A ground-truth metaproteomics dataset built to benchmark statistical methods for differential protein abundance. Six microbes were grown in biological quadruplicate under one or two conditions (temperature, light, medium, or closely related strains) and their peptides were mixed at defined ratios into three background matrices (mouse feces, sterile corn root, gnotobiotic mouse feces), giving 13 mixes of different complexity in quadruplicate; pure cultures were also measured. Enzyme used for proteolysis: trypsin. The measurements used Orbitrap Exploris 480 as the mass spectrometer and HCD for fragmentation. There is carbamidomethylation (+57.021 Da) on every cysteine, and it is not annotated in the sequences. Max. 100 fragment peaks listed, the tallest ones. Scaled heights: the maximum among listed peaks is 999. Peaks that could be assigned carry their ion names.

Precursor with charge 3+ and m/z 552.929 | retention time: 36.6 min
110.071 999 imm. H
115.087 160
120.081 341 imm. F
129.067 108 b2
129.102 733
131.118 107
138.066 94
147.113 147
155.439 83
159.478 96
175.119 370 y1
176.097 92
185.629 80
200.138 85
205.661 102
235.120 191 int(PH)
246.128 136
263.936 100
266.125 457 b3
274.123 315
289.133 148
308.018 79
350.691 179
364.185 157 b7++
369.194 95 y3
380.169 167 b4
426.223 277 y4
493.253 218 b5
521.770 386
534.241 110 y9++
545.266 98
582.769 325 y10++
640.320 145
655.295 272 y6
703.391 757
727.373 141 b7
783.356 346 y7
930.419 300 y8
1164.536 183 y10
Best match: AGHNIPHFQNDGGHR
Chance of being right: 0.99
Competing matches: nothing close
Monoisotopic mass: 1655.7665 Da
Share of listed intensity explained: 55%
Cleavages seen: 11 of 14
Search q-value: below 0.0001
Neutral mass: 1655.765 Da
Order not fixed by the main ion series: A1-G2, N10-D11, G13-H14